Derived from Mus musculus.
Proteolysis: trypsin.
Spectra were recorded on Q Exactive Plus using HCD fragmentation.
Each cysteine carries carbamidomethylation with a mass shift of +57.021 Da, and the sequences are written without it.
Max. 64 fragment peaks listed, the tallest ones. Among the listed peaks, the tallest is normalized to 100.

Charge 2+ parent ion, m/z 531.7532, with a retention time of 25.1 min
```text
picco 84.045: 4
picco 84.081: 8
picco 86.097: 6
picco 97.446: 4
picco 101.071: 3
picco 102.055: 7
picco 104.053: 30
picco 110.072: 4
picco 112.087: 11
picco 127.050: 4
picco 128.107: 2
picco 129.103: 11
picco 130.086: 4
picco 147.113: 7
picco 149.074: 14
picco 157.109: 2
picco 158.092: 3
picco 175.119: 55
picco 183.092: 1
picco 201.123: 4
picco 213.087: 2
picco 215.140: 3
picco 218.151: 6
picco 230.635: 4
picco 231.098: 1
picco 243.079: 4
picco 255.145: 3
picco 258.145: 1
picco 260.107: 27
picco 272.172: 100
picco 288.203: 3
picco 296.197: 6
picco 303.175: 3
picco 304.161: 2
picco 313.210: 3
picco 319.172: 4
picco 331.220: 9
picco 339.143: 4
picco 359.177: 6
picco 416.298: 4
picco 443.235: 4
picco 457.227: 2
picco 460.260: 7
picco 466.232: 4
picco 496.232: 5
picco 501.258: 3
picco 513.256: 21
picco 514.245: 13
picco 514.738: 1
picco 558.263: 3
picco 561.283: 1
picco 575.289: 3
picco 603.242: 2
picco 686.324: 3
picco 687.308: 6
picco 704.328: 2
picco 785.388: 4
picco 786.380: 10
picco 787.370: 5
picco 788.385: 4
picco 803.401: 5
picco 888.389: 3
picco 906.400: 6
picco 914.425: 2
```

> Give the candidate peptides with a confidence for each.
1) MQVEDERR | 99%

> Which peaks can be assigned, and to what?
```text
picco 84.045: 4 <immonium E-H2O>
picco 84.081: 8 <unassigned>
picco 86.097: 6 <unassigned>
picco 97.446: 4 <unassigned>
picco 101.071: 3 <immonium Q>
picco 102.055: 7 <immonium E>
picco 104.053: 30 <immonium M>
picco 110.072: 4 <unassigned>
picco 112.087: 11 <immonium R-NH3>
picco 127.050: 4 <unassigned>
picco 128.107: 2 <unassigned>
picco 129.103: 11 <unassigned>
picco 130.086: 4 <unassigned>
picco 147.113: 7 <unassigned>
picco 149.074: 14 <unassigned>
picco 157.109: 2 <y1-H2O+>
picco 158.092: 3 <y1-NH3+>
picco 175.119: 55 <y1+>
picco 183.092: 1 <unassigned>
picco 201.123: 4 <unassigned>
picco 213.087: 2 <unassigned>
picco 215.140: 3 <unassigned>
picco 218.151: 6 <unassigned>
picco 230.635: 4 <unassigned>
picco 231.098: 1 <unassigned>
picco 243.079: 4 <b2-NH3+>
picco 255.145: 3 <unassigned>
picco 258.145: 1 <unassigned>
picco 260.107: 27 <b2+>
picco 272.172: 100 <unassigned>
picco 288.203: 3 <unassigned>
picco 296.197: 6 <unassigned>
picco 303.175: 3 <unassigned>
picco 304.161: 2 <unassigned>
picco 313.210: 3 <y2-H2O+>
picco 319.172: 4 <unassigned>
picco 331.220: 9 <y2+>
picco 339.143: 4 <unassigned>
picco 359.177: 6 <b3+>
picco 416.298: 4 <unassigned>
picco 443.235: 4 <y3-NH3+>
picco 457.227: 2 <y7-H2O++>
picco 460.260: 7 <y3+>
picco 466.232: 4 <y7++>
picco 496.232: 5 <unassigned>
picco 501.258: 3 <unassigned>
picco 513.256: 21 <unassigned>
picco 514.245: 13 <unassigned>
picco 514.738: 1 <unassigned>
picco 558.263: 3 <y4-NH3+>
picco 561.283: 1 <unassigned>
picco 575.289: 3 <y4+>
picco 603.242: 2 <b5+>
picco 686.324: 3 <y5-H2O+>
picco 687.308: 6 <y5-NH3+>
picco 704.328: 2 <y5+>
picco 785.388: 4 <y6-H2O+>
picco 786.380: 10 <y6-NH3+>
picco 787.370: 5 <unassigned>
picco 788.385: 4 <unassigned>
picco 803.401: 5 <y6+>
picco 888.389: 3 <b7+>
picco 906.400: 6 <unassigned>
picco 914.425: 2 <y7-NH3+>
```

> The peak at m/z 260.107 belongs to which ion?
m/z 260.107, ion b2+, the first 2 residues (MQ), charge 1+.

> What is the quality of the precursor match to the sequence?
By calculation the m/z is 531.7535, which means an error of -0.5 ppm.

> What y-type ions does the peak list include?
y1, y2, y3, y4, y5, y6 and y7.

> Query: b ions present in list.
b2, b3, b5 and b7.